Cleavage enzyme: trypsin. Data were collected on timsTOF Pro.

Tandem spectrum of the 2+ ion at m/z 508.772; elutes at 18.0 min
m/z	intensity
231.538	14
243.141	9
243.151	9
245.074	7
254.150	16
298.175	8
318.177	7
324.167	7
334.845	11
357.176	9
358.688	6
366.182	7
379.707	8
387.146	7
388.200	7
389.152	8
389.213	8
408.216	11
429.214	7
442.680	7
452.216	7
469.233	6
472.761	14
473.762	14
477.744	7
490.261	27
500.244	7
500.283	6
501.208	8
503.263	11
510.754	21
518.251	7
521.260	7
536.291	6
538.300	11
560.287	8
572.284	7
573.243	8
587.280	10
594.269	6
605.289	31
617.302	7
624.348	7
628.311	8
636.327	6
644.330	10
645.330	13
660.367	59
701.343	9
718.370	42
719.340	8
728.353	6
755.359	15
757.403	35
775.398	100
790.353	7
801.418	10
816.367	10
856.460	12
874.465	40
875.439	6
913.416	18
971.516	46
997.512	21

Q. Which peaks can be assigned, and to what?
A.
  318.177 y4
  357.176 b4
  388.200 y9 2+
  389.213 y5
  490.261 y6
  660.367 y8
  775.398 y9
  856.460 y10-H2O
  874.465 y10

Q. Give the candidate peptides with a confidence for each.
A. AAVN(deam)GLTAGGGK, very high

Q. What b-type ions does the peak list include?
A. b4.

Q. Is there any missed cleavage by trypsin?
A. No.